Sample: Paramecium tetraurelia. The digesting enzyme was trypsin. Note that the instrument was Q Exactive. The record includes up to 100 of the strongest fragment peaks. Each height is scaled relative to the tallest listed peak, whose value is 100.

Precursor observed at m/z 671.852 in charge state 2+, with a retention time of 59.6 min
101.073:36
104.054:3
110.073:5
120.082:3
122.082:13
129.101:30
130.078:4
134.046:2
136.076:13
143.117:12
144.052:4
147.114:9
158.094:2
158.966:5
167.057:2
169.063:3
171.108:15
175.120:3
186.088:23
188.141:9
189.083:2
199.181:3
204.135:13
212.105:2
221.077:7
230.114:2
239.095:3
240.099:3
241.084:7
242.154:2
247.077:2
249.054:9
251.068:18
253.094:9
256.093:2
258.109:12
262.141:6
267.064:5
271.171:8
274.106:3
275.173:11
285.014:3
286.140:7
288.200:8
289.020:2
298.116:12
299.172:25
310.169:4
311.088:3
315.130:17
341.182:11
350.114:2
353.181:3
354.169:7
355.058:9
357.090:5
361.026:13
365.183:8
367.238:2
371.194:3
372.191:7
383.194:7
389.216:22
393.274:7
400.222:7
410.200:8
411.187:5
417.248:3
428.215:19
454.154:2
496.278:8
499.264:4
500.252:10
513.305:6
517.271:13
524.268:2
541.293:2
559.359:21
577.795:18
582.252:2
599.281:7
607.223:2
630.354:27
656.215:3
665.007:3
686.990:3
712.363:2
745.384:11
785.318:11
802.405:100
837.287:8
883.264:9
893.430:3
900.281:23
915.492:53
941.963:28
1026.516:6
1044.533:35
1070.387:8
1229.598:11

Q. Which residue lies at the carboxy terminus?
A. Lysine (K).

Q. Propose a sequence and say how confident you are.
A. LGQELGDLQNAGK - firm

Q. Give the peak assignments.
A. 802.405 y(8), 915.492 y(9), 1044.533 y(10), 129.101 y(1)-H2O, 630.354 y(6), 299.172 b(3), 186.088 GQ internal, 389.216 y(4), 428.215 b(4), 577.795 y(11)-H2O++, 315.130 GQE internal, 204.135 y(2), 517.271 y(5), 143.117 a(2), 258.109 QE internal, 745.384 y(7), 275.173 y(3), 1229.598 y(12), 500.252 y(5)-NH3, 147.114 y(1), 410.200 b(4)-H2O, 400.222 a(4), 286.140 LGD internal, 372.191 y(4)-NH3, 1026.516 y(10)-H2O, 513.305 a(5), 411.187 b(4)-NH3, 240.099 QE-H2O internal, 353.181 QEL-H2O internal, 371.194 QEL internal, 524.268 b(5)-NH3, 158.094 GQ-CO internal, 230.114 QE-CO internal, 541.293 b(5)

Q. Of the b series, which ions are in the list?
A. b3, b4 and b5.

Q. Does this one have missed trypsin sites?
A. None present.

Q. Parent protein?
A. Succinyl-CoA:3-ketoacid-coenzyme A transferase (GSPATT00034787001, A0C3E1), residues 336 to 348; number of other genes with the same peptide: 3.

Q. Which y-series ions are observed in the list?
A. y1, y2, y3, y4, y5, y6, y7, y8, y9, y10 and y12.